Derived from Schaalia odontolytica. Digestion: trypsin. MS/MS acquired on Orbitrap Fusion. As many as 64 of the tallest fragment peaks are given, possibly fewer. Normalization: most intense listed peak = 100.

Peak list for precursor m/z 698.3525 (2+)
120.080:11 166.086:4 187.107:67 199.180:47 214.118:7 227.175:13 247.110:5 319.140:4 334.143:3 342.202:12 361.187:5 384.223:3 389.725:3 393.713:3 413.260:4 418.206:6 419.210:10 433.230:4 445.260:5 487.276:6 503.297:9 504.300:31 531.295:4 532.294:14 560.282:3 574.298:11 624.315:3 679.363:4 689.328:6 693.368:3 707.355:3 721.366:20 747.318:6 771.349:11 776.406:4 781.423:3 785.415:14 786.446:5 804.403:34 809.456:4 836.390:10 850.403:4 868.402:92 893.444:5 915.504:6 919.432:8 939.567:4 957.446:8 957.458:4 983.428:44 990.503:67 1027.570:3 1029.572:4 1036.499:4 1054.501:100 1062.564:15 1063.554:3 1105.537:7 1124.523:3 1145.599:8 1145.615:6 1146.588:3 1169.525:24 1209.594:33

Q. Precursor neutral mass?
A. 1394.690 Da [(m/z − 1.00728) × 2].

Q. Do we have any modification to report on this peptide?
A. Reportable modification: yes; oxidation on M10.

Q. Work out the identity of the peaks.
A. 187.11 = y2, 334.14 = y3, 747.32 = y6, 957.45 = y8, 1054.50 = y9, 1169.53 = y10, 227.18 = b2, 342.20 = b3, 786.45 = b7, 915.50 = b8, 1062.56 = b9, 1209.59 = b10, 893.44 = y8-CH4SO, 990.50 = y9-CH4SO, 1036.50 = y9-H2O, 1105.54 = y10-CH4SO, 1145.60 = b10-CH4SO, 199.18 = a2, 574.30 = int(PPLHE), 624.32 = int(PLHEF), 721.37 = int(PPLHEF), 771.35 = int(PLHEFM(+15.99)), 120.08 = imm F

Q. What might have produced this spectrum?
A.
  LIDPPLHEFM(+15.99)PA	0.99

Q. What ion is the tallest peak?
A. The annotation at m/z 1054.501 is y9, which stands for the last 9 residues (PPLHEFMPA), charge 1+.

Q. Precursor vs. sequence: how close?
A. Error in ppm: 0.0 (calculated m/z 698.3525).

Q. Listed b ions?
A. b2, b3, b7, b8, b9 and b10.

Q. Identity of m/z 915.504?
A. Identity of m/z 915.504: b8 - the first 8 residues (LIDPPLHE), charge 1+.